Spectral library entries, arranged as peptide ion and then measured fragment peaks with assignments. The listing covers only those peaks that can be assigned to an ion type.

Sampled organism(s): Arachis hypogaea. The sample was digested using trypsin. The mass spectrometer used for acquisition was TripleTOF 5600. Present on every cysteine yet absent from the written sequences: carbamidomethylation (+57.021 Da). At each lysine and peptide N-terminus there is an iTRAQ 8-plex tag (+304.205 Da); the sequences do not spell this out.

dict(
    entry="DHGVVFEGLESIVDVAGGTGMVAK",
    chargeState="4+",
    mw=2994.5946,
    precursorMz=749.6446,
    mass=np.array([228.1357, 273.1207, 403.2329, 420.2479, 451.3228, 480.2631, 564.2963, 614.3132, 621.4318, 752.4640, 809.4875, 812.4633, 950.5383, 959.5395, 1006.5773, 1024.5634, 1078.5841, 1088.5654, 1095.6044, 1145.5889, 1258.6880, 1387.7225, 1456.7148, 1474.7246, 1569.7968, 1587.8553, 1801.9036]),
    int=np.array([0.202, 0.177, 0.168, 0.151, 1.000, 0.186, 0.187, 0.206, 0.337, 0.226, 0.420, 0.237, 0.406, 0.203, 0.168, 0.287, 0.203, 0.319, 0.155, 0.594, 0.307, 0.373, 0.714, 0.304, 0.422, 0.155, 0.528]),
    ion=["int(VAG)", "int(GGTG)", "int(GVVF)", "b1", "y1", "b6²⁺", "b8-H2O²⁺", "b3", "y3", "y4", "y5", "b5", "y7-NH3", "b6", "y8-H2O", "y8", "y9-NH3", "b7", "y9", "b8", "b9", "b10", "b11-H2O", "b11", "b12-H2O", "b12", "b14"]
)
Conf.: 0.99

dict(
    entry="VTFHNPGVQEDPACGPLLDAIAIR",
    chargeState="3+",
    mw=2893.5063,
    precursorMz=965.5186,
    mass=np.array([110.0711, 155.0809, 175.1197, 212.1005, 252.1080, 271.1772, 342.2105, 359.2420, 376.2833, 404.2792, 439.2557, 472.3253, 487.3122, 500.2270, 505.3253, 543.3651, 578.8167, 624.3967, 634.3802, 658.3883, 756.3809, 761.4543, 771.4597, 789.4626, 875.4980, 884.5485, 903.4993, 981.5991, 1000.5452, 1038.6298, 1040.5444, 1057.5690, 1128.6404, 1156.6190, 1198.6689, 1269.6941, 1284.6760, 1366.7480, 1481.7747, 1511.7151, 1528.7834]),
    int=np.array([0.238, 0.188, 0.208, 0.103, 0.164, 0.119, 0.112, 0.182, 0.093, 0.511, 0.082, 0.074, 0.175, 0.080, 0.222, 0.473, 0.063, 0.135, 0.195, 0.262, 0.064, 0.116, 0.264, 0.195, 0.140, 0.059, 0.505, 0.196, 0.086, 0.642, 0.072, 0.265, 0.106, 0.069, 0.160, 0.119, 0.069, 1.000, 0.206, 0.069, 0.171]),
    ion=["imm H", "int(PG)", "y1", "int(NP)", "int(HN)", "y2-NH3", "y3-NH3", "y3", "a1", "b1", "int(PLLD)", "y4", "b2-H2O", "int(TFHN)", "b2", "y5", "b8²⁺", "a3", "b3-H2O", "y6", "b11-NH3²⁺", "a4", "y7", "b4", "a5", "y8", "b5", "y9", "b6", "y10", "b7-NH3", "b7", "a8", "b8", "y11", "y12", "b9", "y13", "y14", "b11-NH3", "b11"]
)
Conf.: 0.99

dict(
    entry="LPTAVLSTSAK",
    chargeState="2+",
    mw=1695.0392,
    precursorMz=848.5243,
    mass=np.array([390.2927, 418.2958, 451.3153, 522.3524, 609.3801, 616.3846, 687.4258, 710.4453, 786.5078, 797.4588, 899.5649, 910.5309, 1009.6083, 1181.6963, 1260.7402, 1278.7407, 1696.0327]),
    int=np.array([0.057, 0.614, 0.105, 0.049, 0.049, 0.015, 0.028, 0.016, 0.034, 0.042, 0.017, 0.042, 0.033, 0.019, 0.025, 0.285, 1.000]),
    ion=["a1", "b1", "y1", "y2", "y3", "b3", "b4", "y4", "b5", "y5", "b6", "y6", "y7", "y9", "y10-H2O", "y10", "parent"]
)
Conf.: 0.99

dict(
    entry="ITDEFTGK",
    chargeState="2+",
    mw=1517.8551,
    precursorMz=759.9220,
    mass=np.array([390.2994, 418.2919, 508.3376, 519.3367, 609.3857, 735.4161, 750.9216, 756.4553, 763.4072, 885.4844, 910.4835, 982.5110, 1000.5411, 1011.5208, 1101.5840]),
    int=np.array([0.226, 1.000, 0.301, 0.212, 0.243, 0.143, 0.161, 0.161, 0.266, 0.163, 0.347, 0.086, 0.286, 0.132, 0.713]),
    ion=["a1", "b1", "y2", "b2", "y3", "a4", "parent-H2O²⁺", "y4", "b4", "y5", "b5", "y6-H2O", "y6", "b6", "y7"]
)
Conf.: 0.99